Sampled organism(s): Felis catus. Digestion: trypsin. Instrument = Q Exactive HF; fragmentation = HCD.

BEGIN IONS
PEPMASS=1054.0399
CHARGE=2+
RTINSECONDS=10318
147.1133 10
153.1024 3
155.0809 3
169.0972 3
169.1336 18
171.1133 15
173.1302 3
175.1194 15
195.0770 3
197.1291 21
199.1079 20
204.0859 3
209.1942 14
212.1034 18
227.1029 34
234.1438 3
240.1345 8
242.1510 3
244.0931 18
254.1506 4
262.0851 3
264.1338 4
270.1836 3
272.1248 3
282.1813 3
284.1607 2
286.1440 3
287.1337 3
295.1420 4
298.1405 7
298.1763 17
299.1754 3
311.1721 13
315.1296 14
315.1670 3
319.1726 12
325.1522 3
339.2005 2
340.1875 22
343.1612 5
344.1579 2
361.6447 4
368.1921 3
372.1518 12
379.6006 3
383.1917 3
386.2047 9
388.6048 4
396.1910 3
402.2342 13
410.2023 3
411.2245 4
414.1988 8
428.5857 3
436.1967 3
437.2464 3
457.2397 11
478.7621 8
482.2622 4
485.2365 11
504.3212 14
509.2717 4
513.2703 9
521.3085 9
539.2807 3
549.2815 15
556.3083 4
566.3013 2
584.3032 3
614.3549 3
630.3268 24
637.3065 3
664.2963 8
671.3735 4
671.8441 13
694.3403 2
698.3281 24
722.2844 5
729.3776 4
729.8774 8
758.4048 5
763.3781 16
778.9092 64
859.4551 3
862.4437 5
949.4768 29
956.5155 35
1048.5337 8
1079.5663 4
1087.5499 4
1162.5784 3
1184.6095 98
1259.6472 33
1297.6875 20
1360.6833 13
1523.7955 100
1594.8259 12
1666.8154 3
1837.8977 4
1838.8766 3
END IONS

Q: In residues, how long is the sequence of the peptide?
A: Number of residues: 22.

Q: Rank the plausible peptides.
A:
1) GIVN(+0.98)GAAPELPMPTSGPVVGSR [probable, 95%]

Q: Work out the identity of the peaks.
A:
b2-H2O: 153.1024
b2: 171.1133
y1: 175.1194
AAP internal: 240.1345
N(+0.98)GA internal: 244.0931
GPV internal: 254.1506
b3: 270.1836
VN(+0.98)G internal: 272.1248
APE internal: 298.1405
N(+0.98)GAA internal: 315.1296
y3: 319.1726
PEL internal: 340.1875
VN(+0.98)GA internal: 343.1612
APEL internal: 411.2245
b6: 513.2703
PTSGPV internal: 539.2807
a7: 556.3083
b7-H2O: 566.3013
b7: 584.3032
y6: 614.3549
y7: 671.3735
y8: 758.4048
y9: 859.4551
y10: 956.5155
y11: 1087.5499
y12: 1184.6095
y13: 1297.6875
y15: 1523.7955
y16: 1594.8259
y19: 1837.8977

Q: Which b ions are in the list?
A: b2, b3, b6 and b7.

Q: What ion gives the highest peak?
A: The ion at m/z 1523.7955 is y15, corresponding to the last 15 residues (PELPMPTSGPVVGSR), charge 1+.

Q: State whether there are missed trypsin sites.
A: None.